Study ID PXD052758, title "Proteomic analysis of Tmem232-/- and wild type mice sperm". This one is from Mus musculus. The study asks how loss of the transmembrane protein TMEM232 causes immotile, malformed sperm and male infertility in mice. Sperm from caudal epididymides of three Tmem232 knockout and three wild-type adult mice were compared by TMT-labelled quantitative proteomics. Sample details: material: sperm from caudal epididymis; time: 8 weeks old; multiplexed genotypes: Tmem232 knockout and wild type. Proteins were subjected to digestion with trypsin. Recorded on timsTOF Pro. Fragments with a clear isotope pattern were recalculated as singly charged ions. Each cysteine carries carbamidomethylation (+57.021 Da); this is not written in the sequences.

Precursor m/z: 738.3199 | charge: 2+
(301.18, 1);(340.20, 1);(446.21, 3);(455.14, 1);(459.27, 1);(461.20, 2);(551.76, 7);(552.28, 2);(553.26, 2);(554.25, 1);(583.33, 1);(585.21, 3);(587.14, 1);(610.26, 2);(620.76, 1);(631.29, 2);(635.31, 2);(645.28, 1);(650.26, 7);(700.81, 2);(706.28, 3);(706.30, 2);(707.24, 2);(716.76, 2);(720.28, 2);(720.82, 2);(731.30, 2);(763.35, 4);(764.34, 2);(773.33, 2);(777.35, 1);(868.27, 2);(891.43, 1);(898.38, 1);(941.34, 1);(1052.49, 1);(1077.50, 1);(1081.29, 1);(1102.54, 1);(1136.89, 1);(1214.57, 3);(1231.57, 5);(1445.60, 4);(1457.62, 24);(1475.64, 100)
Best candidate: EDEPNKICEADR [about even]
Measured neutral mass: 1474.625 Da
Ion assignments:
446.21 y7++
551.76 y9++
585.21 b5+
650.26 y5+
763.35 y6+
891.43 y7+
1102.54 y9+
1214.57 y10-NH3+
1231.57 y10+
1475.64 parent+